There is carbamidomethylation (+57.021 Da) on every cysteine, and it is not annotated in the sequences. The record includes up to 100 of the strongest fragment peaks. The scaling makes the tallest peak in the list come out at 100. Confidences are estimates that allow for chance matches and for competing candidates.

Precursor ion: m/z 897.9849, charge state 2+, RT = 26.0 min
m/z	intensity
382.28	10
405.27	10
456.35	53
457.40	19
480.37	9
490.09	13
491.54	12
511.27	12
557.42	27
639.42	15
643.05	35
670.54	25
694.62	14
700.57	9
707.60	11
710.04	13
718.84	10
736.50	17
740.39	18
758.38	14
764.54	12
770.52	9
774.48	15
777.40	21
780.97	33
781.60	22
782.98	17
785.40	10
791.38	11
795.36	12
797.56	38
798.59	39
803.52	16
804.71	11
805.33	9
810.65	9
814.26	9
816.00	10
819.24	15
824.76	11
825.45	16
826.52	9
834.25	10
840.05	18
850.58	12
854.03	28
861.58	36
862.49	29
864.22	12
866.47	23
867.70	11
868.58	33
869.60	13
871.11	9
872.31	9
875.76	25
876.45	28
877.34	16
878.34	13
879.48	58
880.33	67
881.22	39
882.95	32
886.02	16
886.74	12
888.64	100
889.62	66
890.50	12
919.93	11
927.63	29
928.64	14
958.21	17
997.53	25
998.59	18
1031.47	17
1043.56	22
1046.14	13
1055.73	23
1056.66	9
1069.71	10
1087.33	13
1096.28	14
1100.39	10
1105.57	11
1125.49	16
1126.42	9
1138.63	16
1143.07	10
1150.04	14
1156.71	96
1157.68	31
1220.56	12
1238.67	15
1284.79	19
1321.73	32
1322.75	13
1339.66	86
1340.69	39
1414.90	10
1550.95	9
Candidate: AYFEKTQEQLTPLVK, almost certain, 99%
Elemental formula: C83H131N19O25
Theoretical neutral mass: 1793.9564 Da
Mass error: -0.6 ppm
Intensity explained: 44%
Species: Equus caballus
Observed mass: 1793.955 Da
Order taken from the database: A1-Y2, P12-K15
Peak labels:
y4: 456.35
y5: 557.42
y6: 670.54
y7: 798.59
y8: 927.63
y9: 1055.73
y10: 1156.71
y11: 1284.79
y11++: 643.05
y12++: 707.60
y13++: 780.97
b3: 382.28
b4: 511.27
b5: 639.42
b6: 740.39
b7: 868.58
b8: 997.53
b9: 1125.49
b10: 1238.67
b11: 1339.66
b10-H2O: 1220.56
b11-H2O: 1321.73
precursor-H2O++: 888.64
y4 isotope: 457.40
b7 isotope: 869.60
y8 isotope: 928.64
b8 isotope: 998.59
y9 isotope: 1056.66
b9 isotope: 1126.42
y10 isotope: 1157.68
b11-H2O isotope: 1322.75
b11 isotope: 1340.69

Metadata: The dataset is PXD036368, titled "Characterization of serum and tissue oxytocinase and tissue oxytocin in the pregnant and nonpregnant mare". The sample analysed here came from Equus caballus. The peptides result from digestion with trypsin. Instrument of acquisition: Orbitrap Fusion. Fragment masses are of low resolution, good to about 0.5 m/z.